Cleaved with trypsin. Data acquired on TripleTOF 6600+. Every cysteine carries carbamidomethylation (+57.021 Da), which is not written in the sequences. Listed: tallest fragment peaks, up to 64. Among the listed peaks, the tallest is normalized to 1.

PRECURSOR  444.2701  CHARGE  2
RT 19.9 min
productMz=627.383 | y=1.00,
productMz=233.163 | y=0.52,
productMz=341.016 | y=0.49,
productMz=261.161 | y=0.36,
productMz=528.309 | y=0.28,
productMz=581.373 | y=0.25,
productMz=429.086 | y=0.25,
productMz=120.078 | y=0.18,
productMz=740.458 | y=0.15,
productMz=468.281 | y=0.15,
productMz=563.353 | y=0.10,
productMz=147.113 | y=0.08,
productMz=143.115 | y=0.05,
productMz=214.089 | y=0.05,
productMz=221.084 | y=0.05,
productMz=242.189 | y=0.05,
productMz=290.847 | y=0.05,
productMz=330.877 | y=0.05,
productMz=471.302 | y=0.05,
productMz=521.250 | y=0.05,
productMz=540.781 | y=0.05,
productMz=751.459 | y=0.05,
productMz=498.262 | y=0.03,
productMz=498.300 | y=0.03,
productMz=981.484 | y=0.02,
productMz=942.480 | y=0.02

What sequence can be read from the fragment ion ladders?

A precursor at m/z 444.2701 with charge 2+ means a neutral mass of 886.526 Da.

Starting from water plus a proton (19.018), the y series reads from the C-terminus:
y1 147.113: +128.095 = K
y(n) 471.302: +324.189 = a gap, left open
y(n) 528.309: +57.007 = G
y(n) 740.458: +212.149 = a gap that fits L/I + V (order open)
Between the last y ion and the whole peptide (MH+): 147.07 = F

Beginning at a proton (1.007), read the b ions from the N-terminus:
b2 261.161: +260.154 = a gap that fits F + L/I (order open)
b(n) 627.383: +366.222 = a gap, left open
Last b -> MH+ - H2O (whole peptide): 242.14 = a gap that fits E + L/I, or K + N (order open)

b 261.161 plus y 740.458 differs from the neutral mass plus two protons by 113.08 = L/I
b 261.161 plus y 528.309 differs from the neutral mass plus two protons by 99.07 = V
b 627.383 plus y 471.302 differs from the neutral mass plus two protons by 210.14 = a gap that fits L/I + P (order open)
b 627.383 plus y 147.113 differs from the neutral mass plus two protons by 114.04 = N

Partial sequence: FLVG[210.14 Da]NK. Any L could be I.

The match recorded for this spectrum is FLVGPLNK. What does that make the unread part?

The gap of 210.14 is PL, calculated 210.137.
Peptide mass: 886.528 Da (calculated).

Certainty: 99%
Labelled peaks: immonium F at 120.08; y1 at 147.11; a2 at 233.16; b2 at 261.16; y4 at 471.30; y5 at 528.31; b6 at 627.38; y7 at 740.46